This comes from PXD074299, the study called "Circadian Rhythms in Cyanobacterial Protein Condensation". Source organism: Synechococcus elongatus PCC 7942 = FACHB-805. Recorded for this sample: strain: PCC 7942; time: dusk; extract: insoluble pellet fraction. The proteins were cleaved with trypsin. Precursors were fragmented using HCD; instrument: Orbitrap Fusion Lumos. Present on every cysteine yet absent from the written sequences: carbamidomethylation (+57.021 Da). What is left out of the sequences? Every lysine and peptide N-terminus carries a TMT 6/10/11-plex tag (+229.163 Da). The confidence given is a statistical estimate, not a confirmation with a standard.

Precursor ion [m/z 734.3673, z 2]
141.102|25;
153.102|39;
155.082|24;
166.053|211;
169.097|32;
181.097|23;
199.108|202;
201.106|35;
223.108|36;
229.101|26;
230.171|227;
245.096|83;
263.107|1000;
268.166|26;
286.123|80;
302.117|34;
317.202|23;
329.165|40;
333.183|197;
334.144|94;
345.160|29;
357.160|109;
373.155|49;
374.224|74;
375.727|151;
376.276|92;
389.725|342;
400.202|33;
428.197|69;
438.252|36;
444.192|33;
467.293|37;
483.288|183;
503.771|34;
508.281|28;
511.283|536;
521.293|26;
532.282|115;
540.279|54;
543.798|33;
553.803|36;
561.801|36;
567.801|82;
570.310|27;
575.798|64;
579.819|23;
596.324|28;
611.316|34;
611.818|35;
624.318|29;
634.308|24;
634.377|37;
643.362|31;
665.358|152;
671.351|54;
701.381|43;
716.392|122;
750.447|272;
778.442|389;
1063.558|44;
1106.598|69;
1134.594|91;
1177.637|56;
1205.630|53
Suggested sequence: SGHPGLPMGAAPM[Oxidation]
ID confidence: probable
Runners-up: SGHPGLPMGAAP[Oxidation]M (unlikely)
Positional isomers that this scan does not fully resolve.
Modified residues: oxidation on M13
Elemental formula: C60[13C]4H103N16[15N]O18S2
Backbone bonds with an ion: 11 of 12
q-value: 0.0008
Taxon: Synechococcus elongatus
Neutral mass: 1466.720 Da
Termini: one end was not made by the enzyme
Fragment assignments (first sequence): 141.102: internal AP-CO, 155.082: internal PG, 166.053: y1, 169.097: internal AP, 199.108: y2-CH4SO, 201.106: internal PM-CO, 229.101: internal PM, 230.171: intact tag, 245.096: y2-H2O, 263.107: y2, 268.166: internal PGL, 286.123: internal PMG, 317.202: b1, 334.144: y3, 357.160: internal PMGA, 374.224: b2, 389.725: b6++, 428.197: internal PMGAA, 438.252: b7++, 483.288: a3, 503.771: b8++, 511.283: b3, 532.282: b9++, 567.801: b10++, 665.358: b5, 750.447: a6, 778.442: b6, 1063.558: b9, 1106.598: a10, 1134.594: b10, 1177.637: a11, 1205.630: b11